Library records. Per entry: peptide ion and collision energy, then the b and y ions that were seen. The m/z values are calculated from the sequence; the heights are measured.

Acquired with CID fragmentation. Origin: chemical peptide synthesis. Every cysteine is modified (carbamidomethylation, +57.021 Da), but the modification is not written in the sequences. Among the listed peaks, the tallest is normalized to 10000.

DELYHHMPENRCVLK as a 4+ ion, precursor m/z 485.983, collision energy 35
245.077 <1000> = b2;
339.183 <200> = y8(3+);
358.161 <200> = b3;
382.863 <100> = y9(3+);
395.224 <700> = y6(2+);
398.175 <200> = b6(2+);
422.845 <200> = b10(3+);
428.550 <800> = y10(3+);
459.745 <300> = y7(2+);
463.695 <300> = b7(2+);
474.236 <600> = y11(3+);
474.879 <1100> = b11(3+);
508.271 <1000> = y8(2+);
528.591 <3101> = y12(3+);
561.245 <300> = b13(3+);
566.285 <10000> = y13(3+);
573.792 <300> = y9(2+);
576.743 <500> = b9(2+);
598.940 <600> = b14(3+);
609.299 <300> = y14(3+);
633.764 <100> = b10(2+);
642.321 <800> = y10(2+);
710.850 <200> = y11(2+);
711.815 <200> = b11(2+);
795.342 <100> = b6;
841.364 <200> = b13(2+)

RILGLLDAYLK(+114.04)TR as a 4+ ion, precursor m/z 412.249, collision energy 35
175.119 <200> = y1;
192.142 <100> = b3(2+);
220.653 <100> = b4(2+);
259.656 <800> = y3(2+);
265.489 <100> = y5(3+);
270.192 <700> = b2;
276.167 <1000> = y2;
277.195 <1100> = b5(2+);
289.168 <100> = y6(3+);
316.198 <900> = y4(2+);
327.510 <1100> = y7(3+);
333.737 <2400> = b6(2+);
365.205 <6899> = y8(3+);
383.277 <1801> = b3;
391.250 <800> = b7(2+);
397.730 <2600> = y5(2+);
402.900 <1600> = y9(3+);
421.907 <400> = y10(3+);
426.769 <400> = b8(2+);
433.248 <1500> = y6(2+);
440.298 <4299> = b4;
457.610 <400> = b11(3+);
459.601 <100> = y11(3+);
490.762 <10000> = y7(2+);
491.293 <5200> = b12(3+);
497.296 <200> = y12(3+);
508.300 <600> = b9(2+);
518.305 <900> = y3;
547.304 <10000> = y8(2+);
553.382 <6802> = b5;
564.842 <500> = b10(2+);
603.846 <300> = y9(2+);
631.389 <600> = y4;
632.356 <900> = y10(2+);
666.466 <400> = b6;
794.452 <100> = y5

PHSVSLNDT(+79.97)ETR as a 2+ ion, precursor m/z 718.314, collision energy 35
235.119 <2200> = b2;
276.167 <900> = y2;
322.151 <200> = b3;
405.209 <500> = y3;
421.219 <300> = b4;
508.251 <200> = b5;
586.223 <700> = y4;
621.336 <800> = b6;
631.258 <200> = b11(2+);
669.788 <10000> = y11(2+);
701.250 <1500> = y5;
735.378 <200> = b7;
815.293 <700> = y6;
850.405 <900> = b8;
928.377 <300> = y7;
1015.409 <1500> = y8;
1114.478 <600> = y9;
1160.462 <400> = b10;
1201.510 <2900> = y10;
1261.510 <200> = b11

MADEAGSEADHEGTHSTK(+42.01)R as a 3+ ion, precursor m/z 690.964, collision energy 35
203.085 <100> = b2;
318.112 <800> = b3;
335.685 <200> = y5(2+);
414.720 <400> = y7(2+);
446.272 <100> = y3;
447.154 <500> = b4;
479.241 <100> = y8(2+);
518.192 <600> = b5;
533.304 <500> = y4;
547.771 <1300> = y9(2+);
575.213 <100> = b6;
605.284 <500> = y10(2+);
622.230 <100> = b12(2+);
640.803 <700> = y11(2+);
650.741 <200> = b13(2+);
670.363 <400> = y5;
705.324 <600> = y12(2+);
748.840 <1700> = y13(2+);
769.794 <300> = b15(2+);
777.351 <10000> = y14(2+);
791.288 <200> = b8;
813.310 <5898> = b16(2+);
828.432 <300> = y7;
877.390 <2200> = y16(2+);
934.904 <7900> = y17(2+);
957.475 <100> = y8;
970.422 <3201> = y18(2+);
977.352 <200> = b10;
1094.534 <200> = y9;
1243.453 <100> = b12

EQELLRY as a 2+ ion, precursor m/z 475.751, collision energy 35
182.081 <1600> = y1;
258.108 <200> = b2;
338.182 <10000> = y2;
347.200 <200> = y5(2+);
385.214 <1700> = b6(2+);
387.151 <200> = b3;
411.229 <400> = y6(2+);
451.266 <5200> = y3;
500.235 <100> = b4;
564.350 <1200> = y4;
613.319 <200> = b5;
693.393 <1300> = y5;
769.420 <800> = b6

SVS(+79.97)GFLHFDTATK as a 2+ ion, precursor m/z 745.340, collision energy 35
248.160 <700> = y2;
319.198 <300> = y3;
354.106 <300> = b3;
404.673 <200> = b7(2+);
410.203 <300> = y7(2+);
420.245 <6201> = y4;
466.745 <500> = y8(2+);
478.207 <200> = b8(2+);
535.272 <1700> = y5;
535.721 <400> = b9(2+);
540.280 <300> = y9(2+);
558.196 <500> = b5;
568.790 <10000> = y10(2+);
586.245 <200> = b10(2+);
621.763 <200> = b11(2+);
652.290 <8198> = y11(2+);
671.280 <500> = b6;
672.287 <600> = b12(2+);
682.341 <5098> = y6;
701.824 <200> = y12(2+);
808.339 <1500> = b7;
819.400 <6099> = y7;
932.484 <4099> = y8;
955.407 <700> = b8;
1070.434 <2400> = b9;
1079.552 <400> = y9;
1136.573 <4299> = y10;
1171.482 <300> = b10;
1242.519 <400> = b11;
1303.572 <200> = y11;
1343.567 <500> = b12

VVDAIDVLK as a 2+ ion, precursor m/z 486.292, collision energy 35
199.144 <2500> = b2;
260.197 <100> = y2;
314.171 <600> = b3;
359.265 <100> = y3;
385.208 <400> = b4;
436.758 <100> = y8(2+);
474.292 <700> = y4;
498.292 <200> = b5;
587.376 <800> = y5;
658.413 <700> = y6;
773.440 <10000> = y7;
825.472 <200> = b8;
872.509 <300> = y8